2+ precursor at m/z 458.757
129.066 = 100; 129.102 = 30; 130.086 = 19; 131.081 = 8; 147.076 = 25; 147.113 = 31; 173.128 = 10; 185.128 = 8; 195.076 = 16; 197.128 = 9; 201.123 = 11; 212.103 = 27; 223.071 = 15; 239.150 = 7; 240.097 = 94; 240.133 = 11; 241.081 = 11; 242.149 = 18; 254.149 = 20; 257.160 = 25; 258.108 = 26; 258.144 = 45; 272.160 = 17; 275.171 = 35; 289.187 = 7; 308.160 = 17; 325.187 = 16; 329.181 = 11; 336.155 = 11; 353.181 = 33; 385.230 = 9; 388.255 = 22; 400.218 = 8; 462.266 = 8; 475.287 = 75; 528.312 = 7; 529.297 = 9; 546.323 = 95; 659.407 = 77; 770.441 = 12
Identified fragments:
147.113  y1 +K
275.171  y2 +Q
388.255  y3 +L
475.287  y4 +S
546.323  y5 +A
659.407  y6 +L
258.108  b2 +EQ
129.102  y1-H2O
130.086  y1-NH3
257.160  y2-H2O
258.144  y2-NH3
528.312  y5-H2O
529.297  y5-NH3
770.441  y7-NH3
385.230  y7-H2O++
240.097  b2-H2O
241.081  b2-NH3
353.181  b3-H2O
173.128  SL-CO internal
185.128  LA internal
201.123  SL internal
242.149  QL internal
254.149  LAS-H2O internal
272.160  LAS internal
329.181  SLQ internal
400.218  QLAS internal
Best match: EQLASLQK - high, 99%
Chemical formula: C39H69N11O14
Monoisotopic mass: 915.5025 Da
Intensity explained: 73%
Cleavages seen: 6 of 7
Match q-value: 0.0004
Precursor neutral mass: 915.499 Da
Order not fixed by the main ion series: E1-Q2

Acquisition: Species sampled: Marchantia polymorpha. Cleaved with trypsin. For these measurements the instrument was Orbitrap Exploris 480 and fragmentation was done by HCD.